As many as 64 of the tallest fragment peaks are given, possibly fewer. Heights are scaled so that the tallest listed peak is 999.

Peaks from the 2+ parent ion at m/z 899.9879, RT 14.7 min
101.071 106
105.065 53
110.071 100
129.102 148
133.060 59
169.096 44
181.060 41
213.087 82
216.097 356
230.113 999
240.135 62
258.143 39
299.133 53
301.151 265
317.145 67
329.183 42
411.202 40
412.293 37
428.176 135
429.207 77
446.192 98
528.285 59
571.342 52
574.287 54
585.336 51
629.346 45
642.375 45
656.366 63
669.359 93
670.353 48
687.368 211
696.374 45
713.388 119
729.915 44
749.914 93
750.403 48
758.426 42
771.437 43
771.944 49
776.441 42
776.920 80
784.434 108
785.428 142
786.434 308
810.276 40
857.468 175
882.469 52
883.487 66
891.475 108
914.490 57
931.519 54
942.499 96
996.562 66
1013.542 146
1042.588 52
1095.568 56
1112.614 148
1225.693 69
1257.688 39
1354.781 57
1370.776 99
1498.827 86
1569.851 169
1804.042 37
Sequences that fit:
1. SQTEKLVAGKSQIQAPN (99%)
PTMs: none
Calculated mass: 1797.9585 Da
Explained intensity: 76%
Cleavages seen: 15 of 16
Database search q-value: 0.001
Specificity: one end was not made by the enzyme
Peak identities: 101.071 [imm. Q] | 133.060 [y1] | 169.096 [internal AP] | 213.087 [y2-NH3] | 216.097 [b2] | 230.113 [y2] | 240.135 [internal EK-H2O] | 258.143 [internal EK] | 299.133 [b3-H2O] | 301.151 [y3] | 317.145 [b3] | 329.183 [internal SQI] | 412.293 [internal KLVA] | 428.176 [b4-H2O] | 429.207 [y4] | 446.192 [b4] | 574.287 [b5] | 629.346 [b12(2+)] | 669.359 [b6-H2O] | 670.353 [y6] | 687.368 [b6] | 749.914 [b14(2+)] | 776.441 [b15-H2O(2+)] | 776.920 [b15-NH3(2+)] | 785.428 [b15(2+)] | 786.434 [b7] | 857.468 [b8] | 891.475 [prec-NH3(2+)] | 914.490 [b9] | 942.499 [y9] | 1013.542 [y10] | 1042.588 [b10] | 1095.568 [y11-NH3] | 1112.614 [y11] | 1225.693 [y12] | 1257.688 [b12] | 1370.776 [b13] | 1498.827 [b14] | 1569.851 [b15]

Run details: The origin of the sample is Homo sapiens. Recorded for this sample: material: sperm; extract: acid-extracted protamines, gel bands of protamine 1 and 2. Proteins were cut into peptides with chymotrypsin. Instrument used: Orbitrap Fusion Lumos.